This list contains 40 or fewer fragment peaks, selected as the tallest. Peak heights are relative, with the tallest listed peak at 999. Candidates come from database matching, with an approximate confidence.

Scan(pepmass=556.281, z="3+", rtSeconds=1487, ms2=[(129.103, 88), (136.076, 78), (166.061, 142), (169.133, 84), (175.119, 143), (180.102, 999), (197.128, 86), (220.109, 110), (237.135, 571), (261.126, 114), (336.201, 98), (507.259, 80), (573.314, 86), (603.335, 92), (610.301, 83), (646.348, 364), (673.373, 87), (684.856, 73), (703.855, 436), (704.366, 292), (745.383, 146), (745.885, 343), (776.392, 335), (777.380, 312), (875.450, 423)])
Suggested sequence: IM(ox)DSAGRVEKFNQR
Estimated probability: 90%
Modified residues: oxidation on M2
Chemical formula: C69H115N23O23S
Calculated monoisotopic mass: 1665.8257 Da
Matched intensity: 28%
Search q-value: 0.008
Observed mass: 1665.821 Da
Order not shown by the fragments: S4-Q13
Peaks accounted for: 175.12 y1, 646.35 y11(2+), 703.86 y12(2+), 777.38 y13(2+), 261.13 b2, 745.38 y13-CH4SO(2+), 197.13 b2-CH4SO

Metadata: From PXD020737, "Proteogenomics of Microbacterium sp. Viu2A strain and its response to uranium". Species of origin: Microbacterium sp. Sample details: strain: Viu2A. Enzyme: trypsin. Instrument: Q Exactive HF.